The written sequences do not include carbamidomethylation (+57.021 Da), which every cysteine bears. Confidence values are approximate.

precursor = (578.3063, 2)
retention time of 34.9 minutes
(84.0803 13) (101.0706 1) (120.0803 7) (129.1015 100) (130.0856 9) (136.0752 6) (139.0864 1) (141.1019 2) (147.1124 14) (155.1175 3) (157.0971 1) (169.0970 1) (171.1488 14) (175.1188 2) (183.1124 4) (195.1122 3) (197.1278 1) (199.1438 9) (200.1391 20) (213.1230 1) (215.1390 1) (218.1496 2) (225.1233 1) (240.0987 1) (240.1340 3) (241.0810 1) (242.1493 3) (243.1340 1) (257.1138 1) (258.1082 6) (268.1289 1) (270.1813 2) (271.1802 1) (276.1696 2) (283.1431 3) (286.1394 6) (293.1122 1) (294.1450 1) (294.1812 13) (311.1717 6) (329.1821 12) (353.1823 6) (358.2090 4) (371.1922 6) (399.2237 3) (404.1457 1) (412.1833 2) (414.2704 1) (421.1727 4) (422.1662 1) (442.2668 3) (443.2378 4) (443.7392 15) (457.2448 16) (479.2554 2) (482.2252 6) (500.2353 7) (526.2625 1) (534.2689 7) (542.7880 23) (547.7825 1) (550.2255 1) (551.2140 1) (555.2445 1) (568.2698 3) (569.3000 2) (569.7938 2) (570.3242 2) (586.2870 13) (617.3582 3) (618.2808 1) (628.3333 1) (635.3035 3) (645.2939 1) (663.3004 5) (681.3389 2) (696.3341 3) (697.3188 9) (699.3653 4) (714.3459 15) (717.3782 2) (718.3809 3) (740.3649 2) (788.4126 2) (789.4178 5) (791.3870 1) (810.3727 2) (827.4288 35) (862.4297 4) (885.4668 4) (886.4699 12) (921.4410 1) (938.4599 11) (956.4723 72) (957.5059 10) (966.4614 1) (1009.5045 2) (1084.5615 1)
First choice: AKELQEYFK
Match probability: 99%
PTMs: none | Calculated mass: 1154.5972 Da | Intensity explained: 73% | Backbone bonds with an ion: 8 of 8 | From protein: Light-harvesting complex-like protein ohp2 (KIW84_065149, A0A9D5A721) | Observed mass: 1154.598 Da
Peak identities: y1-H2O = 129.1015, y7 = 956.4723, y6 = 827.4288, y8++ = 542.7880, b2 = 200.1391, y3 = 457.2448, y5 = 714.3459, y1 = 147.1124, y4 = 586.2870, y2 = 294.1812, imm(K-NH3) = 84.0803, b3 = 329.1821, y7-H2O = 938.4599, y1-NH3 = 130.0856, y5-NH3 = 697.3188, ELQE internal = 500.2353, imm(F) = 120.0803, y8-NH3++ = 534.2689, imm(Y) = 136.0752, b3-H2O = 311.1717, ELQ-H2O internal = 353.1823, ELQ internal = 371.1922, QE internal = 258.1082, QEY internal = 421.1727, b7 = 862.4297, b6 = 699.3653, b2-NH3 = 183.1124, y5-H2O = 696.3341, b4 = 442.2668, LQ internal = 242.1493, parent-H2O++ = 569.3000, parent-NH3++ = 569.7938, y2-H2O = 276.1696, b8 = 1009.5045, b5 = 570.3242, b4-NH3++ = 213.1230, EL-CO internal = 215.1390, imm(Q) = 101.0706, EY internal = 293.1122, a4 = 414.2704, EL-H2O internal = 225.1233, QE-H2O internal = 240.0987, y8 = 1084.5615, EL internal = 243.1340

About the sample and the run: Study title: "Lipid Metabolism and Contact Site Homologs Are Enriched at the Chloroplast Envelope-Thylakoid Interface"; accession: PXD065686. The sample analysed here came from Lathyrus oleraceus. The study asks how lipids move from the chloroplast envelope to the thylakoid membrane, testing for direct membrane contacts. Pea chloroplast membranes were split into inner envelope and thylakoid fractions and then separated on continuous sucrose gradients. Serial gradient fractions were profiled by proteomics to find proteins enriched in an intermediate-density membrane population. enzyme=trypsin. For these measurements the instrument was Orbitrap Eclipse.